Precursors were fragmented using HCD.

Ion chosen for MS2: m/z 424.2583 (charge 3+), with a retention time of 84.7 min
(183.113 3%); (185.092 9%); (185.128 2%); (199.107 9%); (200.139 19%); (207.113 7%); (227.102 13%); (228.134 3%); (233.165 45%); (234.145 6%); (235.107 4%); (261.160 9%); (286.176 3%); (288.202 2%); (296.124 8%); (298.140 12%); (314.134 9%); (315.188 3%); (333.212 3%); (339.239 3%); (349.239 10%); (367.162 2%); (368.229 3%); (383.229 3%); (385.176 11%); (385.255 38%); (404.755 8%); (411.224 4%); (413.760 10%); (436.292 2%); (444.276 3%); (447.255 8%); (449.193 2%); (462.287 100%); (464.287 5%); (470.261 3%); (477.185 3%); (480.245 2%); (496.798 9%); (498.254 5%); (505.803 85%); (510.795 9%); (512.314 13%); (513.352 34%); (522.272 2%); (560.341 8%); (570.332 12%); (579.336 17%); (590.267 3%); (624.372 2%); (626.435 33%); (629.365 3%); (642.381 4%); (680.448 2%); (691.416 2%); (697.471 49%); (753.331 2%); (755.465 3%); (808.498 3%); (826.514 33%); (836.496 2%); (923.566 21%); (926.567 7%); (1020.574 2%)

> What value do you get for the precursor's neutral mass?
1269.753 Da = 3 × (m/z − 1.00728).

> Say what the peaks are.
| m/z | ion |
|---|---|
| 462.29 | y8^2 |
| 505.80 | y9^2 |
| 697.47 | y6 |
| 233.17 | a2 |
| 385.26 | y3 |
| 513.35 | y4 |
| 626.44 | y5 |
| 826.51 | y7 |
| 923.57 | y8 |
| 579.34 | y10^2 |
| 227.10 | int PE |
| 298.14 | int PEA |
| 570.33 | y10-H2O^2 |
| 413.76 | y7^2 |
| 349.24 | y6^2 |
| 185.09 | int SP |
| 314.13 | int SPE |
| 261.16 | b2 |
| 496.80 | y9-H2O^2 |
| 199.11 | int PE-CO |
| 404.76 | y7-H2O^2 |
| 296.12 | int SPE-H2O |
| 207.11 | int FS-CO |
| 411.22 | int PEAL |
| 235.11 | int FS |
| 808.50 | y7-H2O |
| 368.23 | y3-NH3 |
| 339.24 | int LKP |
| 288.20 | y2 |
| 680.45 | y6-NH3 |
| 185.13 | int AL |

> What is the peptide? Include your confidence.
LFSPEALKPLR (0.99)

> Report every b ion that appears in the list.
b2.

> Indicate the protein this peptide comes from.
Mannose-1-phosphate guanylyltransferase regulatory subunit alpha (GMPPA, Q96IJ6), residues 185 to 195.

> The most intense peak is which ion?
The peak at m/z 462.287 is assigned to y8^2, which represents the last 8 residues (PEALKPLR), charge 2+.

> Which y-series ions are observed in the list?
y2, y3, y4, y5, y6, y7, y8, y9 and y10.